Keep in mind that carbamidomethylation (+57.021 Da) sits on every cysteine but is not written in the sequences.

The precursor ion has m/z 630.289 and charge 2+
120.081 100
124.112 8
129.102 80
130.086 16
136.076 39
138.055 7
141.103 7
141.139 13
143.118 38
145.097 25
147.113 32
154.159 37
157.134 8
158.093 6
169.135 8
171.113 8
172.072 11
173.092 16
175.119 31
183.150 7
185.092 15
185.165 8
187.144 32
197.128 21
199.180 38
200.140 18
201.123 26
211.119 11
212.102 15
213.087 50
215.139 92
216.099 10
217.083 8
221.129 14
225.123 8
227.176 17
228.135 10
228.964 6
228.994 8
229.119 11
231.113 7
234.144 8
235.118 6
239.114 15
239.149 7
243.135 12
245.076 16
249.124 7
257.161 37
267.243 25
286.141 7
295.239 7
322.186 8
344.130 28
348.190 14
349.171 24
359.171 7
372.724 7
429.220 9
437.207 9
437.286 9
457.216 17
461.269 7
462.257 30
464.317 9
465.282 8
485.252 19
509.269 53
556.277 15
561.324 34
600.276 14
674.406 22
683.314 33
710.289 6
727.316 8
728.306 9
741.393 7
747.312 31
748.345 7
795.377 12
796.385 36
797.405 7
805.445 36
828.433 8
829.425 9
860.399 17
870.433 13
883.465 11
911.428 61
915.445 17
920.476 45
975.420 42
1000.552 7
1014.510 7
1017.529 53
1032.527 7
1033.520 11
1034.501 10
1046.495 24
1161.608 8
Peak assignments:
mz,ion
175.119,y1 +R
322.186,y2 +F
485.252,y3 +Y
600.276,y4 +D
747.312,y5 +M(ox)
860.399,y6 +I
975.420,y7 +D
172.072,b3 +GGG
158.093,y1-NH3
683.314,y5-CH4SO
911.428,y7-CH4SO
120.081,Imm-F
136.076,Imm-Y
Interpretation: GGGIDIM(ox)DYFR
Confidence: firm, 99%
Next best: none
Mods: oxidation on M7 | Neutral mass: 1258.563 Da | Order taken from the database: none

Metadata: Sample conditions: organism: Metallosphaera javensis and Candidatus Micrarchaeota ARM-1; material: whole cells; treatment: co-culture with symbiont ARM-1. The proteins had been digested by trypsin. Mass spectrometer: Orbitrap Exploris 480. Fragmentation method: HCD.